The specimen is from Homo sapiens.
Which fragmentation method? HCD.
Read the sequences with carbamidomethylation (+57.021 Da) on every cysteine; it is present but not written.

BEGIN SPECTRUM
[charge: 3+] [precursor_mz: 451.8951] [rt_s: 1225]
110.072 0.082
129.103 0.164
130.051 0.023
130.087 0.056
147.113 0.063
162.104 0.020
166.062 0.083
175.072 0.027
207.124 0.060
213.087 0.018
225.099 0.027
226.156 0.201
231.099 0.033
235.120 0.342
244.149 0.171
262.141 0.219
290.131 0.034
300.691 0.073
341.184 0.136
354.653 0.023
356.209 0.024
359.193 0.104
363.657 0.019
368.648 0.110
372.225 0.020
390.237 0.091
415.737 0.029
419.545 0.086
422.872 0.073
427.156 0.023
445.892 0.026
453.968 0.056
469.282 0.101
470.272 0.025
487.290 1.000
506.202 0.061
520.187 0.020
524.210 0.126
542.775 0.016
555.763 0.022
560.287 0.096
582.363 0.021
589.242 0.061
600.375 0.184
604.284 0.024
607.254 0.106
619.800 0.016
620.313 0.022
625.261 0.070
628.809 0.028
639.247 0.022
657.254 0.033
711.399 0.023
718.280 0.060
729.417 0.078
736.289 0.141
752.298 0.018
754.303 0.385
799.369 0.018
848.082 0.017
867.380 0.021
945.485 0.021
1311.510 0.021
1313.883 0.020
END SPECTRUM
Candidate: PHSSDTELPKDK 0.99
Calculated mass: 1352.6572 Da
Error: +4.6 ppm
Share of listed intensity explained: 85%
Cleavages seen: 10 of 11
Source protein: Heat shock 70 kDa protein 13 (HSPA13, P48723)
Protein positions: 321-332
Protein's organism: Homo sapiens
Ions assigned: 147.11 is y1 | 262.14 is y2 | 390.24 is y3 | 487.29 is y4 | 244.15 is y4(2+) | 600.38 is y5 | 300.69 is y5(2+) | 729.42 is y6 | 415.74 is y7(2+) | 945.49 is y8 | 560.29 is y10(2+) | 628.81 is y11(2+) | 419.55 is y11(3+) | 235.12 is b2 | 524.21 is b5 | 625.26 is b6 | 754.30 is b7 | 867.38 is b8 | 604.28 is b11(2+) | 129.10 is y1-18 | 130.09 is y1-17 | 372.23 is y3-18 | 469.28 is y4-18 | 582.36 is y5-18 | 711.40 is y6-18 | 356.21 is y6-18(2+) | 619.80 is y11-18(2+) | 506.20 is b5-18 | 607.25 is b6-18 | 736.29 is b7-18 | 368.65 is b7-18(2+) | 207.12 is a2 | 445.89 is parent-18(3+) | 175.07 is int(SS) | 213.09 is int(TE-18) | 225.10 is int(HS) | 226.16 is int(PK) | 231.10 is int(TE) | 341.18 is int(PKD) | 427.16 is int(HSSD) | 110.07 is immonium H